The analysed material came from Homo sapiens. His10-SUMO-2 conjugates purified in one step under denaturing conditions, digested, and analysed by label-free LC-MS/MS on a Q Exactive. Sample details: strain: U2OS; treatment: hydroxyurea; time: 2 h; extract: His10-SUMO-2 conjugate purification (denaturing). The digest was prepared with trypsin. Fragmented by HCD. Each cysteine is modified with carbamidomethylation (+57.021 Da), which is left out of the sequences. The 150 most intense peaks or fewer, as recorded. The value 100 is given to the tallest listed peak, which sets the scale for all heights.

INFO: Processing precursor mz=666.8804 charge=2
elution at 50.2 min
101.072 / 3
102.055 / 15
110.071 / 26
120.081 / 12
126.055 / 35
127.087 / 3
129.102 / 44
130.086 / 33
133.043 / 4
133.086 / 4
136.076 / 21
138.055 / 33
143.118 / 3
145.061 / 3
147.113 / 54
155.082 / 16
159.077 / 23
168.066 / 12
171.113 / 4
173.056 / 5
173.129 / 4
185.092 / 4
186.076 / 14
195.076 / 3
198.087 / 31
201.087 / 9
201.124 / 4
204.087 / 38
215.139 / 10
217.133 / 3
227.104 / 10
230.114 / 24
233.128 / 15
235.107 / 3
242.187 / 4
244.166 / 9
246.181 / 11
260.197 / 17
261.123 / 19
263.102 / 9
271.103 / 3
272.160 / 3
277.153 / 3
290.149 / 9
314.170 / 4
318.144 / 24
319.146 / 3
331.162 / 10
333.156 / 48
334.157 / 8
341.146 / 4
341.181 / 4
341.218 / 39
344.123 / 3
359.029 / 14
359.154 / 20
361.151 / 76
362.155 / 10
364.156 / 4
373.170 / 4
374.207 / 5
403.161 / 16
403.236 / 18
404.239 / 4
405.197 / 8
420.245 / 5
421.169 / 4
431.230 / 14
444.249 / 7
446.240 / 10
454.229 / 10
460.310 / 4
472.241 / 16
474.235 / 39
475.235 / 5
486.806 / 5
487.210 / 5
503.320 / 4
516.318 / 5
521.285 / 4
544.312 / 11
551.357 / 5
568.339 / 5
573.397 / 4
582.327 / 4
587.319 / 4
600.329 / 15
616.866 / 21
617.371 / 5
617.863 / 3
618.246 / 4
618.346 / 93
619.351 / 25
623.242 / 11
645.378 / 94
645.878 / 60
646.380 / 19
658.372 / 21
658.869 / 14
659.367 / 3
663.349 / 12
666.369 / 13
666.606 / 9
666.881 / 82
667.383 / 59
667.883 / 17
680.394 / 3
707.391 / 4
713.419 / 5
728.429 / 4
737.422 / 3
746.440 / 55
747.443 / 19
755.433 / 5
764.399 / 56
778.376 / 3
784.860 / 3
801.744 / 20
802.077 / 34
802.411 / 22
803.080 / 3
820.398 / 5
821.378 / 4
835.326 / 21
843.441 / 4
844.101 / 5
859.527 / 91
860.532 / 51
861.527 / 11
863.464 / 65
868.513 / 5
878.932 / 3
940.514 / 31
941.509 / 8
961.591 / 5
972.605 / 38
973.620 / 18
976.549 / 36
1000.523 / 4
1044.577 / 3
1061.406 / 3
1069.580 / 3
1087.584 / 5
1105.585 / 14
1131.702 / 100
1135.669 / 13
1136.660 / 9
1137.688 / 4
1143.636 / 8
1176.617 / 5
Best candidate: (+43.01)-GPYILKPTSSVK
P(correct): 99%
Other candidates: none
Modified residues: carbamylation on the N-terminus; Error: +1.0 ppm; Share of listed intensity explained: 43%; Bond coverage: 9 of 11; Protein match: Zinc finger protein 518A (ZNF518A, Q6AHZ1); Location: 1049-1060; Species: Homo sapiens; Order not shown by the fragments: P7-T8
What each peak is: 129.102 is y1-H2O; 130.086 is y1-NH3; 136.076 is imm. Y; 147.113 is y1; 198.087 is b2; 246.181 is y2; 333.156 is a3; 334.157 is a3 13C; 361.151 is b3; 362.155 is b3 13C; 373.170 is int. PTSS; 374.207 is int. PYI; 420.245 is y4; 446.240 is a4; 472.241 is int. PTSSV; 474.235 is b4; 475.235 is b4 13C; 486.806 is y9²⁺; 568.339 is y10²⁺; 587.319 is b5; 600.329 is y6-H2O; 616.866 is y11²⁺; 617.371 is y11²⁺ 13C; 618.346 is y6; 619.351 is y6 13C; 658.372 is p-NH3²⁺; 658.869 is p-NH3²⁺ 13C; 659.367 is p-NH3²⁺ 13C2; 666.881 is p²⁺; 667.383 is p²⁺ 13C; 667.883 is p²⁺ 13C2; 728.429 is y7-H2O; 746.440 is y7; 747.443 is y7 13C; 859.527 is y8; 860.532 is y8 13C; 972.605 is y9; 1087.584 is b10; 1135.669 is y10